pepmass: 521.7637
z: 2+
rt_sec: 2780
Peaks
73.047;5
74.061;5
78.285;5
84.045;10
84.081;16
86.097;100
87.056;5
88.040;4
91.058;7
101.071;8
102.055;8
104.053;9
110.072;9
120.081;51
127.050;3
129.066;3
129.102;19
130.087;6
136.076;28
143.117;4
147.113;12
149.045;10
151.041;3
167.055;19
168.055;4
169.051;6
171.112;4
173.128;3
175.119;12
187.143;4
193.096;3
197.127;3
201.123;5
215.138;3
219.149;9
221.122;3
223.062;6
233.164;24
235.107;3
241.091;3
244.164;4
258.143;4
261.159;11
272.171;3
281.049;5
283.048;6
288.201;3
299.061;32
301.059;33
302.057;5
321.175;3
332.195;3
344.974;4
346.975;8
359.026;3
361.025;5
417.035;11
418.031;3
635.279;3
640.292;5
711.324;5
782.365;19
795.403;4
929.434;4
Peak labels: 147.113 = y_1; 321.175 = y_3; 640.292 = y_6; 711.324 = y_7; 782.365 = y_8; 929.434 = y_9; 261.159 = b_2; 332.195 = b_3; 129.102 = y_1-H2O; 130.087 = y_1-NH3; 233.164 = a_2; 84.081 = immonium K-NH3; 86.097 = immonium L/I; 88.040 = immonium D; 120.081 = immonium F
Shortlist: {"IFAAGFDSSK": "99%"}
Modified residues: none
Molecular formula: C48H71N11O15
Error: -0.3 ppm
Share of listed intensity explained: 45%
From protein: E3 ubiquitin-protein ligase pellino homolog 2 (PELI2, Q9HAT8)
Location: 155-164

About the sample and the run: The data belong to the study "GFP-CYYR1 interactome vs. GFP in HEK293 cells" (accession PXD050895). Organism: Homo sapiens. Experimental condition: strain: HEK293; material: cell lysate; extract: GFP-Trap affinity pull-down. Digestion enzyme: trypsin. For these measurements the instrument was Q Exactive HF-X and fragmentation was done by HCD.